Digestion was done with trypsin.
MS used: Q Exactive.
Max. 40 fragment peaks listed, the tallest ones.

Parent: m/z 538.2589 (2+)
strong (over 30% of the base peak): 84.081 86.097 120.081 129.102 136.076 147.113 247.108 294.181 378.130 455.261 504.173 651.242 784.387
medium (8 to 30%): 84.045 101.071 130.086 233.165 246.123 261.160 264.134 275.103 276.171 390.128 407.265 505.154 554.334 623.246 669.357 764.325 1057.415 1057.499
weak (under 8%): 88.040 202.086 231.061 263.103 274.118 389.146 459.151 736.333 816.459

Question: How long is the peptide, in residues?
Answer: Number of residues: 8.

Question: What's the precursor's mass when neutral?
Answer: The neutral mass is 1074.503 Da, from (m/z − 1.00728) × 2.

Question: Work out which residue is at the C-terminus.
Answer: Lysine, written K.

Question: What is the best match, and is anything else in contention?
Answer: QYDDFIFK
Est. probability: 99%

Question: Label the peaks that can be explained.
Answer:
147.113  y1
294.181  y2
407.265  y3
554.334  y4
669.357  y5
784.387  y6
129.102  y1-H2O
130.086  y1-NH3
276.171  y2-H2O
274.118  b2-H2O
275.103  b2-NH3
389.146  b3-H2O
390.128  b3-NH3
504.173  b4-H2O
505.154  b4-NH3
651.242  b5-H2O
764.325  b6-H2O
101.071  a1
264.134  a2
231.061  DD internal
233.165  FI-CO internal
261.160  FI internal
263.103  DF internal
378.130  DDF internal
84.045  immonium Q-NH3
84.081  immonium K-NH3
86.097  immonium L/I
88.040  immonium D
120.081  immonium F
136.076  immonium Y

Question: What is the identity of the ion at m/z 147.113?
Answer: Identity of m/z 147.113: y1 - the last residue (K), charge 1+.

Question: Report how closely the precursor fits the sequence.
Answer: The mass error is +1.0 ppm, as the calculated m/z is 538.2584.